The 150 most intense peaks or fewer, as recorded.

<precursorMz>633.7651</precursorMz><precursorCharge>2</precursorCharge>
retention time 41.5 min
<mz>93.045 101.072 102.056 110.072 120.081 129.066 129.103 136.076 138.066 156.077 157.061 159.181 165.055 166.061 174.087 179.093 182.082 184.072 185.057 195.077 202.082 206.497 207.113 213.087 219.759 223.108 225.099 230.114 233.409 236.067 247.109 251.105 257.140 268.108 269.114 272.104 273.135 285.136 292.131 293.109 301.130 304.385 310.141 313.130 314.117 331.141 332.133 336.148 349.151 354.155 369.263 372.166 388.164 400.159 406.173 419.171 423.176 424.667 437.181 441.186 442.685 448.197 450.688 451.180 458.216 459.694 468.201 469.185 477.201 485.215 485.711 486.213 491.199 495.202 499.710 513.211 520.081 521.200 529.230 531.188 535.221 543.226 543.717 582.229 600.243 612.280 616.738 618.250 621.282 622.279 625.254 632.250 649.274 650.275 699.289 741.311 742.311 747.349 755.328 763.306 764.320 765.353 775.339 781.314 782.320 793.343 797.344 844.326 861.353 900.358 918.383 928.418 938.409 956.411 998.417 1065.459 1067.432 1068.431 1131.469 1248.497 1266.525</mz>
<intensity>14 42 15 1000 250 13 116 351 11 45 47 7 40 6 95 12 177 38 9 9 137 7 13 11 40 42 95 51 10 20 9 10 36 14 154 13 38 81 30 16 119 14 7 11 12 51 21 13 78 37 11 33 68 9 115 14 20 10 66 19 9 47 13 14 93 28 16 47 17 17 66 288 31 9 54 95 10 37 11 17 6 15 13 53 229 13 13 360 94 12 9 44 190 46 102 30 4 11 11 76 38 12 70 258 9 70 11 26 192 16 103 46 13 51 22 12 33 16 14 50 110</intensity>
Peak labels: 182.082: y(1) +Y; 269.114: y(2) +S; 406.173: y(3) +H; 521.200: y(4) +D; 618.250: y(5) +P; 781.314: y(6) +Y; 918.383: y(7) +H; 459.694: y(7)^2; 202.082: b(2) +NS; 349.151: b(3) +F; 486.213: b(4) +H; 649.274: b(5) +Y; 861.353: b(7) +PD; 998.417: b(8) +H; 499.710: b(8)^2; 543.226: b(9)^2 +S; 251.105: y(2)-H2O; 388.164: y(3)-H2O; 600.243: y(5)-H2O; 763.306: y(6)-H2O; 900.358: y(7)-H2O; 450.688: y(7)-H2O^2; 184.072: b(2)-H2O; 185.057: b(2)-NH3; 331.141: b(3)-H2O; 468.201: b(4)-H2O; 469.185: b(4)-NH3; 844.326: b(7)-NH3; 491.199: b(8)-NH3^2; 1067.432: b(9)-H2O; 174.087: a(2); 458.216: a(4); 621.282: a(5); 625.254: precursor-NH3^2; 1266.525: precursor; 213.087: int. PD; 225.099: int. HS; 257.140: int. FH-CO; 273.135: int. HY-CO; 285.136: int. FH; 301.130: int. HY; 354.155: int. SFH-H2O; 372.166: int. SFH; 437.181: int. PDHS; 448.197: int. FHY; 513.211: int. HYPD; 110.072: imm H; 120.081: imm F; 136.076: imm Y; 650.275: b(5) isotope; 782.320: y(6) isotope; 1068.431: b(9)-H2O isotope
Likeliest peptide: NSFHYPDHSY, 99%
PTMs: none | Elemental formula: C58H71N15O18 | Error: +4.3 ppm | Explained intensity: 77% | Cleavages seen: 8 of 9 | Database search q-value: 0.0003 | Protein: Pleckstrin homology-like domain family B member 2 (PHLDB2, Q86SQ0) | Location: 987-996 | Observed mass: 1265.516 Da | Stretches of unproven order: N1-S2

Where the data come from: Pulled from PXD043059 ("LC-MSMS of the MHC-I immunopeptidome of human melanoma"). Sample source (organism): Homo sapiens. Recorded for this sample: extract: MHC class I immunoprecipitated peptides. Take into account that no protease digestion was applied to these peptides. The instrument used was orbitrap.